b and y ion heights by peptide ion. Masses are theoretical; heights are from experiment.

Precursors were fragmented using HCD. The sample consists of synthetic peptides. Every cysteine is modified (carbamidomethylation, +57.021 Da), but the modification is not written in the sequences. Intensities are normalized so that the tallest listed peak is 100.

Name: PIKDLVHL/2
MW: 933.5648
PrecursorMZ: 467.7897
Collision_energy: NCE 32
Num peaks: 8
132.102 78 y1
211.144 37 b2
269.161 100 y2
368.229 16 y3
402.242 25 b7²⁺
596.340 18 y5
724.435 76 y6
837.519 20 y7

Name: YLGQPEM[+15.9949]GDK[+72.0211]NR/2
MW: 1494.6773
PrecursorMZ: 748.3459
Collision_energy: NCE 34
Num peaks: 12
175.119 14 y1
277.155 63 b2
289.162 5 y2
334.176 11 b3
462.235 8 b4
489.278 17 y3
517.732 47 y8²⁺
661.326 26 y5
808.362 14 y6
937.404 10 y7
1034.457 100 y8
1219.537 18 y10

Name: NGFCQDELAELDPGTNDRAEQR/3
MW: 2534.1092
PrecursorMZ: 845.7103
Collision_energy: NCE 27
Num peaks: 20
172.072 6 b2
175.119 2 y1
303.178 4 y2
319.140 15 b3
479.171 3 b4
572.279 100 y10²⁺
629.792 6 y11²⁺
659.358 3 y5
686.334 7 y12²⁺
722.256 1 b6
750.856 12 y13²⁺
786.374 27 y14²⁺
842.916 16 y15²⁺
907.437 14 y16²⁺
964.951 24 y17²⁺
1028.980 19 y18²⁺
1108.995 30 y19²⁺
1143.550 12 y10
1182.530 3 y20²⁺
1211.040 1 y21²⁺